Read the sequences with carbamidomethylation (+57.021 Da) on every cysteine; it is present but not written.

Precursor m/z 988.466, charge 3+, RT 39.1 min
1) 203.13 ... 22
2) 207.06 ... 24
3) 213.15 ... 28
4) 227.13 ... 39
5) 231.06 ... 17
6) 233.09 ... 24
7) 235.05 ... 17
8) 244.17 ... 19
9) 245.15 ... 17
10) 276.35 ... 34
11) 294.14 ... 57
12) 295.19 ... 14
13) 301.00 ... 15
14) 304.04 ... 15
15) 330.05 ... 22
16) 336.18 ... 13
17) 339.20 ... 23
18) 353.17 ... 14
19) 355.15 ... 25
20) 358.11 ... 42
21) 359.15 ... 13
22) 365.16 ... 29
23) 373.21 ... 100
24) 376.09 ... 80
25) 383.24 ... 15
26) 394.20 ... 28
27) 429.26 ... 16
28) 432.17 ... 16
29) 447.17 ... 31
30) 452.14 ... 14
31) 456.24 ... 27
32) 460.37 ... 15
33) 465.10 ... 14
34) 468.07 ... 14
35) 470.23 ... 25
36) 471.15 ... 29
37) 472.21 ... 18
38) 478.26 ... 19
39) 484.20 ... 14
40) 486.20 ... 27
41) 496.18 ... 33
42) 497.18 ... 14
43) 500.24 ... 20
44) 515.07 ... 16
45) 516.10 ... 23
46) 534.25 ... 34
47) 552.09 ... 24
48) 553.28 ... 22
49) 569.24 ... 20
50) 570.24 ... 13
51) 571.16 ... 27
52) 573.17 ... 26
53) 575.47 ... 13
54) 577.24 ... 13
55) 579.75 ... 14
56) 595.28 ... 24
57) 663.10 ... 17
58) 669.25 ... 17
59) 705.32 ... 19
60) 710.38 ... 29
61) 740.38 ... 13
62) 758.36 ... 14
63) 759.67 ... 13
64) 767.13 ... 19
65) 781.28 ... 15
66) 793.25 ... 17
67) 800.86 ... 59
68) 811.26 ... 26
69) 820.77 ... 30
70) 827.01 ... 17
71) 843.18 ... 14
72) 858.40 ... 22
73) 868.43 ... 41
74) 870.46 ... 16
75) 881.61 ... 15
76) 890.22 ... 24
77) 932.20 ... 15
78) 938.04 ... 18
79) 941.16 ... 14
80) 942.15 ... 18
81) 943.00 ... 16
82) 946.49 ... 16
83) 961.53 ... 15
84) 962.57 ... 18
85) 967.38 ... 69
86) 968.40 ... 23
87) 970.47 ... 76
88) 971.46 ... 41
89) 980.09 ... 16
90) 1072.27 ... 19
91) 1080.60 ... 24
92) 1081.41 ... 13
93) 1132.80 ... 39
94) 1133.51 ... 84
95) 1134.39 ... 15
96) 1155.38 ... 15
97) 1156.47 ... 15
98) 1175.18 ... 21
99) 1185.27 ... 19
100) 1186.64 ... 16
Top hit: ETYASM[+15.9949]PEDERENAMLIVSAHSLPEK, 0.70 / ETYASMPEDERENAM[+15.9949]LIVSAHSLPEK, 0.25
Protein: Coproporphyrin III ferrochelatase (cpfC, P32396)
Taxon: Bacillus subtilis
Marked peaks for the leading candidate: 276.35 (y(2)) | 373.21 (y(3)) | 486.20 (y(4)) | 710.38 (y(6)) | 868.43 (y(8)) | 967.38 (y(9)) | 1080.60 (y(10)) | 962.57 (y(17)(2+)) | 1133.51 (y(20)(2+)) | 231.06 (b(2)) | 394.20 (b(3)) | 465.10 (b(4)) | 355.15 (y(3)-H2O) | 447.17 (b(4)-H2O) | 534.25 (b(5)-H2O) | 203.13 (a(2)) | 968.40 (y(9) iso1) | 1081.41 (y(10) iso1)

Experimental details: Organism of origin: Bacillus subtilis subsp. subtilis NCIB 3610 = ATCC 6051 = DSM 10. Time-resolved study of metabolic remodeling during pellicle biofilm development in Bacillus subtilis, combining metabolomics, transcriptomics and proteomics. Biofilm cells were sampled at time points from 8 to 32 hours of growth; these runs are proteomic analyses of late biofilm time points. Peptides were produced with trypsin as the protease. The fragmentation method was HCD. MS2 resolution: low (0.5 m/z tolerance).